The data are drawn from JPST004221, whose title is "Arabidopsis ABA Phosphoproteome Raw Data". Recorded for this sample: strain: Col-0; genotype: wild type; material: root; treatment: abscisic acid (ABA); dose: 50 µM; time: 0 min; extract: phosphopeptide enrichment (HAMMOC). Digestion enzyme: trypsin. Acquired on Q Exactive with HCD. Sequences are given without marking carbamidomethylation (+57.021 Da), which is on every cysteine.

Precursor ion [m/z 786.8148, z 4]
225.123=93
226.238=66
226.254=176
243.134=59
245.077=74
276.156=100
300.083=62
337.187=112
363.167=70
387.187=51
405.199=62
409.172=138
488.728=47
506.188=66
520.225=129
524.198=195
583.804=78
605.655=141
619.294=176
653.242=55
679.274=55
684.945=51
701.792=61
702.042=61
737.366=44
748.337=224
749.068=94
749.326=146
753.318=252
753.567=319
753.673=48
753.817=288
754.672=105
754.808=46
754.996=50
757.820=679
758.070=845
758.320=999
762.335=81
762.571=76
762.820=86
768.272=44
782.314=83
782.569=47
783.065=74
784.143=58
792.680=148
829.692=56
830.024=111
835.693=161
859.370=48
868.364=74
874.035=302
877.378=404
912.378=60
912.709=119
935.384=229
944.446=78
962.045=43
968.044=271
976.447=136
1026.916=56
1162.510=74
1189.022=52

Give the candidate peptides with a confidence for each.
EIS[Phospho]DDEDEDEPKKENEGEVEEVDEEK
ID confidence: 99%

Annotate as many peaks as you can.
225.123 -> b2-H2O; 243.134 -> b2; 276.156 -> y2; 387.187 -> y3-H2O; 405.199 -> y3; 488.728 -> y8++; 520.225 -> y4; 619.294 -> y5; 748.337 -> y6; 782.314 -> precursor-H2O++++; 782.569 -> precursor-H2O++++ isotope; 792.680 -> y20+++; 835.693 -> y21+++; 859.370 -> y7-H2O; 874.035 -> y22+++; 877.378 -> y7; 912.378 -> y23+++; 912.709 -> y23+++ isotope; 944.446 -> y16++; 968.044 -> y24+++; 976.447 -> y8; 1162.510 -> y10

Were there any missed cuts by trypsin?
2; cleavage was missed after K12 and K13.

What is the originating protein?
Heat shock protein 90-1 (HSP90-1, P27323), residues 217 to 242 (other genes whose proteins hold it: 4).